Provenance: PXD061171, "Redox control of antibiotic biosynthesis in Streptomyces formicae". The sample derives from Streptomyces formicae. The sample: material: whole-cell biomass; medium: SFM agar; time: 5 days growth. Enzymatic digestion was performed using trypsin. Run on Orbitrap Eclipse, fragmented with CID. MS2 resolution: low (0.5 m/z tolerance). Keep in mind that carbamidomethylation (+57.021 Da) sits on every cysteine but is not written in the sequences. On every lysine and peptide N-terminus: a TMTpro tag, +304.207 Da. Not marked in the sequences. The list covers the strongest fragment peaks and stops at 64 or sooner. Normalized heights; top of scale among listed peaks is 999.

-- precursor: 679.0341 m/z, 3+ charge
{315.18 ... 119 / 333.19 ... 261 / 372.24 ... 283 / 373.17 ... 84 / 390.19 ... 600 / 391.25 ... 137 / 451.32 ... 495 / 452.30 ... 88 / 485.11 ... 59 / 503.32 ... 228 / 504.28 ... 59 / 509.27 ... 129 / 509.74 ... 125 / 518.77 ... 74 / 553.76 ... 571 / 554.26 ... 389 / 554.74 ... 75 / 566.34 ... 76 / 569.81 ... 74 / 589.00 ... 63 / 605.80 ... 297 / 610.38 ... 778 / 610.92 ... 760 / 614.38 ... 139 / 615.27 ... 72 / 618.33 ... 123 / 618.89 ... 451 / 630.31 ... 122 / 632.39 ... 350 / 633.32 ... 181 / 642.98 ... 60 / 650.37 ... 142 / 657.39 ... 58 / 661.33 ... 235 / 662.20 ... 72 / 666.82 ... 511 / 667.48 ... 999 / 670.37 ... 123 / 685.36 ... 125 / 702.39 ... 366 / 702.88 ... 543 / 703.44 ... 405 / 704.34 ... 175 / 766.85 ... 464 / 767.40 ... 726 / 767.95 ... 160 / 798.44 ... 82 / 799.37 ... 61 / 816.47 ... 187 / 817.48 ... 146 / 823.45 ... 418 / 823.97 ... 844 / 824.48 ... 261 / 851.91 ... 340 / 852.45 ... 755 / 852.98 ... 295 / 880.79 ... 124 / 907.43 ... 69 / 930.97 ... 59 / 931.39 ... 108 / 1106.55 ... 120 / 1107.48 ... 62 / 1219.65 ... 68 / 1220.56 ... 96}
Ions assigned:
333.19: y3
390.19: y4
503.32: y5
632.39: y6
703.44: y7
816.47: y8
1106.55: b7
1219.65: b8
610.38: b8^2+
666.82: b9^2+
702.88: b10^2+
767.40: b11^2+
823.45: b12^2+
852.45: b13^2+
880.79: b14^2+
931.39: b15^2+
315.18: y3-H2O
372.24: y4-H2O
614.38: y6-H2O
685.36: y7-H2O
373.17: y4-H2O isotope
391.25: y4 isotope
504.28: y5 isotope
633.32: y6 isotope
704.34: y7 isotope
1107.48: b7 isotope
Possible identities:
1) EEEITEAIIAELGGTR (high, 90%)
PTMs: only the fixed ones
Calculated mass: 2034.0806 Da
Precursor error: -0.0 ppm
Matched intensity: 46%
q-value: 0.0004
Protein: Aldehyde dehydrogenase (KY5_4437, A0A291QDC7)
Location: 84-99
Organism: Streptomyces formicae
Observed mass: 2034.080 Da